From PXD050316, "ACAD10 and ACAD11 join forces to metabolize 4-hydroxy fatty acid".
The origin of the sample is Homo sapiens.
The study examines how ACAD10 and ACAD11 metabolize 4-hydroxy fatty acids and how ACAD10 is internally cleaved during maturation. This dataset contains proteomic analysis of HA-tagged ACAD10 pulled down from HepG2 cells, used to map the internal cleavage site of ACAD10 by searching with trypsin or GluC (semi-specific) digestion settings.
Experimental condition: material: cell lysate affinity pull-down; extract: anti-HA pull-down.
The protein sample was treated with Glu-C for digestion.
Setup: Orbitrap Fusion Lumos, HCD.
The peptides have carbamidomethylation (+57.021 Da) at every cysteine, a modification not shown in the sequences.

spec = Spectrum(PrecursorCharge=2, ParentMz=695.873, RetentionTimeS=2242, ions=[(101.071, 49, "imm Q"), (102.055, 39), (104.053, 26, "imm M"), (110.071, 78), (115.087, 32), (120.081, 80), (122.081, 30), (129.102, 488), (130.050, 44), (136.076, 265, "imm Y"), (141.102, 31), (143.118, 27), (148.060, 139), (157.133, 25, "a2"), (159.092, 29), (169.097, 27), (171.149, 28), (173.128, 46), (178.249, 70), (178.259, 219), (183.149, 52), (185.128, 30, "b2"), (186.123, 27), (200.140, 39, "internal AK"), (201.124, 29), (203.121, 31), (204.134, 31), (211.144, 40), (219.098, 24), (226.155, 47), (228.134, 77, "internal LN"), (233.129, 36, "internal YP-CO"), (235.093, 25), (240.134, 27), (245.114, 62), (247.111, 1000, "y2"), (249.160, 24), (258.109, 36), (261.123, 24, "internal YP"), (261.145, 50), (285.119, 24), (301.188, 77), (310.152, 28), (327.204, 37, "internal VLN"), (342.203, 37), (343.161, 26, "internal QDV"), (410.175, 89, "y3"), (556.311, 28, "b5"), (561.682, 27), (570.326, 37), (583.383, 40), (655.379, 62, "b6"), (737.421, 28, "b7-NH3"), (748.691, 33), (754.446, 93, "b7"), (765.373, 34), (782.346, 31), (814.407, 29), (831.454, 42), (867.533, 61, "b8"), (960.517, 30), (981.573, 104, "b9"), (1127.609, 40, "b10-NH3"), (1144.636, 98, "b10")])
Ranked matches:
* LAKQDVVLNYPM (secure, 99%)
PTMs: none
Molecular formula: C63H103N15O18S
Calculated mass: 1389.7326 Da
Bonds covered: 7 of 11
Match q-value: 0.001
Protein: 116 kDa U5 small nuclear ribonucleoprotein component (EFTUD2, Q15029)
Position in protein: 961-972